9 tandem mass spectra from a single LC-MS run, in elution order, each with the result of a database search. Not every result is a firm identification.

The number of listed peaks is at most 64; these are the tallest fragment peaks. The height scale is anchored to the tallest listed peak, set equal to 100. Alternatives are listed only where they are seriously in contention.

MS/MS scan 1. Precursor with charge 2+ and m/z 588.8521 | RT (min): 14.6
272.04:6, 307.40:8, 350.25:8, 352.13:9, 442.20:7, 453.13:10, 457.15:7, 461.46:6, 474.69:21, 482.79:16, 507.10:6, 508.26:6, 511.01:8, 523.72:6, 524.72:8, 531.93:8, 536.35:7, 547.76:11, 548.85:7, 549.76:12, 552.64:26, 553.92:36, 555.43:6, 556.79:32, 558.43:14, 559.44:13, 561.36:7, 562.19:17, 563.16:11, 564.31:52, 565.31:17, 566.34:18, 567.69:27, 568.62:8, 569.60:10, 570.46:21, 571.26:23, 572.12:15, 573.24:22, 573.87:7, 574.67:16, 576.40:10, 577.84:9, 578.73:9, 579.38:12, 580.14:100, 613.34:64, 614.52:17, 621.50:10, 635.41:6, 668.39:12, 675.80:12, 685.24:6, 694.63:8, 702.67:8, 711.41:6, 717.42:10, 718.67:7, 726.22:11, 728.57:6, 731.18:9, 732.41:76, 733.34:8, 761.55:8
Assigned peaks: 272.04 -> y2 +PR, 613.34 -> y4 +K[Carbamidomethyl]R, 307.40 -> y4++, 482.79 -> y7++ +HVD, 350.25 -> b3 +LVH, 564.31 -> b5 +VD, 711.41 -> y5-NH3, 732.41 -> b6-NH3, 536.35 -> a5, 580.14 -> precursor-H2O++, 565.31 -> b5 M+1, 614.52 -> y4 M+1, 733.34 -> b6-NH3 M+1
Interpretation: LVHVDK[Carbamidomethyl]RPR [50%]
Measured neutral mass: 1175.690 Da

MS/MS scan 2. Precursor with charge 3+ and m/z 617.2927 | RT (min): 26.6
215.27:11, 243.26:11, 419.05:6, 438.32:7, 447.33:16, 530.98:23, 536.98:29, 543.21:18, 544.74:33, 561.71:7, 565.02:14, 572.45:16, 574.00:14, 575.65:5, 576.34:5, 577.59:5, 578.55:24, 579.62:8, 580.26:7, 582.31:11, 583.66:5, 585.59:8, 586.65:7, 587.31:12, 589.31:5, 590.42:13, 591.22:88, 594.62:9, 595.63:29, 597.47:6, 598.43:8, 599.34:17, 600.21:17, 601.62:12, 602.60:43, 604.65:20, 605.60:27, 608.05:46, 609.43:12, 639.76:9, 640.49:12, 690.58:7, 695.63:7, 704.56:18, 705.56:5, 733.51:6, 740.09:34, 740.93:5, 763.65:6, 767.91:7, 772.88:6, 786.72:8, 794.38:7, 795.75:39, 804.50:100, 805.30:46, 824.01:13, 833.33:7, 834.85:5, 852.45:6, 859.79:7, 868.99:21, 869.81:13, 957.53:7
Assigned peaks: 447.33 -> y7++, 639.76 -> y11++, 704.56 -> y12++ +E, 740.09 -> y13++ +A, 804.50 -> y14++ +E, 536.98 -> y14+++, 868.99 -> y15++ +E, 243.26 -> b2 +LE, 572.45 -> b5 +EAE, 957.53 -> b9, 587.31 -> b11++ +ES, 852.45 -> b15++, 215.27 -> a2
Interpretation: LEEAEKAADESE[Carbamidomethyl]RGMK [20%]; else LEEAEKAADE[Carbamidomethyl]SERGMK [20%]; else LEEAEKAADESERGM[Carbamidomethyl]K [20%]; else LEEAEKAADESERGMK[Carbamidomethyl] [5%]
Measured neutral mass: 1848.856 Da

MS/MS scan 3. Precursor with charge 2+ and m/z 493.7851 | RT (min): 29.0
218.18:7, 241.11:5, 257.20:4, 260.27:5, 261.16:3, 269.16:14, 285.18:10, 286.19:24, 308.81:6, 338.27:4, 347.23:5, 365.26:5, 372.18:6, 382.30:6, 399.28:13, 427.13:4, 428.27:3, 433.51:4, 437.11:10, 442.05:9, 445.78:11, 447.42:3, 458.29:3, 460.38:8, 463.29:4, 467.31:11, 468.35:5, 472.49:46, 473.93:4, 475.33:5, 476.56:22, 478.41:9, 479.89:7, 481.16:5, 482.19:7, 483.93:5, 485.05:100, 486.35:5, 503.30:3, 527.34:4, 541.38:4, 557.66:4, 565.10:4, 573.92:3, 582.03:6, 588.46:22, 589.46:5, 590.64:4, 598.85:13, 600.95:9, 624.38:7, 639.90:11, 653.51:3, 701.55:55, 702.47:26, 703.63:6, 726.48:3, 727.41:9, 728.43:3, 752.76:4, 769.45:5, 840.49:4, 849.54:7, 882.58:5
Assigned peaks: 218.18 -> y2 +AK, 347.23 -> y3 +E, 460.38 -> y4 +L, 588.46 -> y5 +Q, 701.55 -> y6 +I, 437.11 -> y7++ +K[Carbamyl], 286.19 -> b2 +NK[Carbamyl], 399.28 -> b3 +I, 527.34 -> b4 +Q, 769.45 -> b6 +LE, 840.49 -> b7 +A, 269.16 -> b2-NH3, 382.30 -> b3-NH3, 485.05 -> precursor-H2O++, 589.46 -> y5 M+1, 702.47 -> y6 M+1
Interpretation: NK[Carbamyl]IQLEAK [65%]; else [Carbamyl]-NKIQLEAK [20%]
Measured neutral mass: 985.556 Da

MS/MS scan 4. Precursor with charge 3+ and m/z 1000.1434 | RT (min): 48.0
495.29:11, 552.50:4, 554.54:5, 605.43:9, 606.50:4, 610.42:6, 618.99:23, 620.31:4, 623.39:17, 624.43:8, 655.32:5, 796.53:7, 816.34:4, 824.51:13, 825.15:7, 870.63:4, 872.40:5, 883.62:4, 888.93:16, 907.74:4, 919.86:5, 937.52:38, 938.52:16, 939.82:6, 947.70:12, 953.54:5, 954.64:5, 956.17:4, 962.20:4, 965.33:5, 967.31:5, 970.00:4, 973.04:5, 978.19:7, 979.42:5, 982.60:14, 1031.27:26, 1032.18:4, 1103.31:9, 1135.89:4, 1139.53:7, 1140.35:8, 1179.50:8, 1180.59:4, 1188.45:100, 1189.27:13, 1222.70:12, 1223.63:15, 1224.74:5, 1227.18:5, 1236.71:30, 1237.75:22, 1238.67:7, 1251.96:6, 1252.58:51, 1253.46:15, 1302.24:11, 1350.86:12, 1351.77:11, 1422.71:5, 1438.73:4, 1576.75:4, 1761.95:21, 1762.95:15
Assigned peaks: 953.54 -> y11, 1139.53 -> y13 +Q[Deamidated]G, 1422.71 -> y16 +PGE, 1222.70 -> y28++, 1576.75 -> b17, 623.39 -> y7-H2O, 1179.50 -> b26++ or y27++, 624.43 -> y7-H2O M+1
Interpretation: GHRGFSGLQGPPGSPGSPGEQ[Deamidated]GPSGASGPAGPR [50%]
Measured neutral mass: 2997.408 Da

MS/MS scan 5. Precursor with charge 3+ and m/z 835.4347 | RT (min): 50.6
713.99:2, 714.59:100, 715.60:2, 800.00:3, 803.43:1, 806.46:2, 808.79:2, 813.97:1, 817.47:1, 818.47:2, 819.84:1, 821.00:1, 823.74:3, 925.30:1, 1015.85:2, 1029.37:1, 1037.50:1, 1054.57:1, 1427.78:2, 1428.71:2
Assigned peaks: 714.59 -> y7 or y13++
Interpretation: YGRLYYEESLRPNFPVSIGNK selected as M+2 [90%]
Monoisotopic mass: 2501.2703 Da; Measured neutral mass: 2503.282 Da (M+2 peak)

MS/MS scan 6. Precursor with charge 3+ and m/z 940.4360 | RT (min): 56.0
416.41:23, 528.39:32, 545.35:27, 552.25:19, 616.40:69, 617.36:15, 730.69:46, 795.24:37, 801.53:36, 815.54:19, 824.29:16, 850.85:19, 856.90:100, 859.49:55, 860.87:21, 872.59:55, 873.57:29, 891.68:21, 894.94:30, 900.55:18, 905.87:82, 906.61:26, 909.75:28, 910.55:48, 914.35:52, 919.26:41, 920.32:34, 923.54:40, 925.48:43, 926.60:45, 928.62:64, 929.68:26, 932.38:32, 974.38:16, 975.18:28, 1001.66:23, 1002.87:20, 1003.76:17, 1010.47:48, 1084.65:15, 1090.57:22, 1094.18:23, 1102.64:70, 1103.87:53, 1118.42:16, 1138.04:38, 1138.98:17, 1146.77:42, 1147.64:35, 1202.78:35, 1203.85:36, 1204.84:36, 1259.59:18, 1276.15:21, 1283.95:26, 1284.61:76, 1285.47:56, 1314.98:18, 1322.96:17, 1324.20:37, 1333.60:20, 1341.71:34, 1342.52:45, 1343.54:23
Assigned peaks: 416.41 -> y3 +LQR, 545.35 -> y4 +E, 616.40 -> y5 +A, 801.53 -> y6 +K[Carbamidomethyl], 872.59 -> y7 +A, 1001.66 -> y8 +E, 1102.64 -> y9 +T, 1146.77 -> y18++, 1341.71 -> y21++ +DC[Carbamidomethyl]D, 894.94 -> y21+++, 730.69 -> b11++, 795.24 -> b12++ +E, 859.49 -> b13++ +E, 909.75 -> b14++ +T, 974.38 -> b15++ +E, 1138.04 -> b18++ +AK[Carbamidomethyl]A, 1202.78 -> b19++ +E, 1322.96 -> b21++ +LQ, 1084.65 -> y9-H2O, 617.36 -> y5 M+1, 873.57 -> y7 M+1
Interpretation: HDC[Carbamidomethyl]DLLREQYEEETEAK[Carbamidomethyl]AELQR [70%]
Measured neutral mass: 2818.286 Da

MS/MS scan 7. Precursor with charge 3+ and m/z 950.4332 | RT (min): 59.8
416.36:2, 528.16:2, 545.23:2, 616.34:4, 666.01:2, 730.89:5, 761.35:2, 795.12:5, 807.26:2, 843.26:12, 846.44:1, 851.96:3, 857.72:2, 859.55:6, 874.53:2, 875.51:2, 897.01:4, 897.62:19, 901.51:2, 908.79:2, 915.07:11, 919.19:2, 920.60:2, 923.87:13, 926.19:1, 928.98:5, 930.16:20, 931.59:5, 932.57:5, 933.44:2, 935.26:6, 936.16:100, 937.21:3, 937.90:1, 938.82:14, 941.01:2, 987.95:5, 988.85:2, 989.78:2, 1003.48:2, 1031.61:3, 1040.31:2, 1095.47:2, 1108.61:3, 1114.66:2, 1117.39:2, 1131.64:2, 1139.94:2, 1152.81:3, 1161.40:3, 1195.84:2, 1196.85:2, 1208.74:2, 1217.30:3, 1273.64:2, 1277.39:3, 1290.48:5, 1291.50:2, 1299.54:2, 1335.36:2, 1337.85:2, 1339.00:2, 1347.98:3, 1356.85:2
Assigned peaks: 545.23 -> y4, 616.34 -> y5 +A, 666.01 -> b10++, 795.12 -> b12++ +EE, 859.55 -> b13++ +E, 1117.39 -> b17++
Interpretation: HDC[Carbamidomethyl]DLLREQYEEEMEAK[Carbamidomethyl]AELQR [50%]; else HDC[Carbamidomethyl]DLLREQYEEEM[Carbamidomethyl]EAKAELQR [10%]; else HDC[Carbamidomethyl]DLLREQYEEEME[Carbamidomethyl]AKAELQR [5%]
Measured neutral mass: 2848.278 Da

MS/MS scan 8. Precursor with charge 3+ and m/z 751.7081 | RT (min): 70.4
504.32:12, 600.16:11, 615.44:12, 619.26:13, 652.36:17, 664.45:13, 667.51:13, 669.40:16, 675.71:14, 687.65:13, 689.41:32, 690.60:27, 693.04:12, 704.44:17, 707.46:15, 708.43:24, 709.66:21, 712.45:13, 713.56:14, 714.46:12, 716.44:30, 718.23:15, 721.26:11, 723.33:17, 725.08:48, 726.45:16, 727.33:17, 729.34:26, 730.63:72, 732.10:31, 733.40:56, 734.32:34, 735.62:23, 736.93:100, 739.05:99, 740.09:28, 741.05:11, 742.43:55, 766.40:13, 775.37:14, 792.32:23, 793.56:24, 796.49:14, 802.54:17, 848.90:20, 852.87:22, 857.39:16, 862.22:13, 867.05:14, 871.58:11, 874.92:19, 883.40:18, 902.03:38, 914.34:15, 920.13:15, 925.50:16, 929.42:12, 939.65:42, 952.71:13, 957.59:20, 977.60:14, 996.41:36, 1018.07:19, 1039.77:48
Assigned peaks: 504.32 -> y4, 667.51 -> y5 +Y, 796.49 -> y6 +E, 925.50 -> y7 +E, 742.43 -> b6, 600.16 -> b10++, 664.45 -> b11++ +E, 793.56 -> b13++ +EE, 874.92 -> b14++ +Y, 939.65 -> b15++ +E, 996.41 -> b16++ +I, 1039.77 -> b17++ +S
Interpretation: QRQVTEITEIEEEYEISR selected as M+1 [99%]
Monoisotopic mass: 2251.0968 Da; Protein: Titin (Ttn, A2ASS6); Measured neutral mass: 2252.102 Da (M+1 peak)

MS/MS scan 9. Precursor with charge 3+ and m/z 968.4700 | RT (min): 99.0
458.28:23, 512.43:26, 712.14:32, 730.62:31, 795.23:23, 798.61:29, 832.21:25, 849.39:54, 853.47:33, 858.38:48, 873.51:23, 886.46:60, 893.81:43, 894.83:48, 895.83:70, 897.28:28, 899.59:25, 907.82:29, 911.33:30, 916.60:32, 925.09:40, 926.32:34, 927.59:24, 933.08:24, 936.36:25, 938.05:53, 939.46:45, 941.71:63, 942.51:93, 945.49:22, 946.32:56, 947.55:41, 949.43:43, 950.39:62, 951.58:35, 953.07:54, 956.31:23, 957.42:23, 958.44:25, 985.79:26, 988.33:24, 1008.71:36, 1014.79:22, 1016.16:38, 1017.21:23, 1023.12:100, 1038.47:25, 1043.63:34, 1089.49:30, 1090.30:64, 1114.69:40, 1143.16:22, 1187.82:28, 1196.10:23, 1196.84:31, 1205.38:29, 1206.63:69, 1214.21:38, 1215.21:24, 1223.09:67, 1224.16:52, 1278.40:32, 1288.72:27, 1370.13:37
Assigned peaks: 512.43 -> y4, 858.38 -> y7 +C[Carbamidomethyl]SV, 1043.63 -> y9 +NA, 1206.63 -> y10 +Y, 894.83 -> y15++, 1016.16 -> y17++ +LE, 1089.49 -> y18++ +F, 1223.09 -> y21++ +PVA, 1288.72 -> y22++ +M, 458.28 -> b5, 985.79 -> b10, 1114.69 -> b11 +E, 849.39 -> b16++, 1023.12 -> b19++ +YNA, 1196.10 -> b22++ +C[Carbamidomethyl]SV
Interpretation: LAAAMPVAFLEPELNEYNAC[Carbamidomethyl]SVYTTK selected as M+1 [70%]
Measured neutral mass: 2902.388 Da (M+1 peak)

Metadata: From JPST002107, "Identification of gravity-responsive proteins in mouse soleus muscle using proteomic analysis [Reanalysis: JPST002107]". Sample source (organism): Mus musculus. Digestion: trypsin. The spectra come from LTQ Orbitrap Elite, and fragmentation was by CID. Fragment m/z values are accurate only to about 0.5.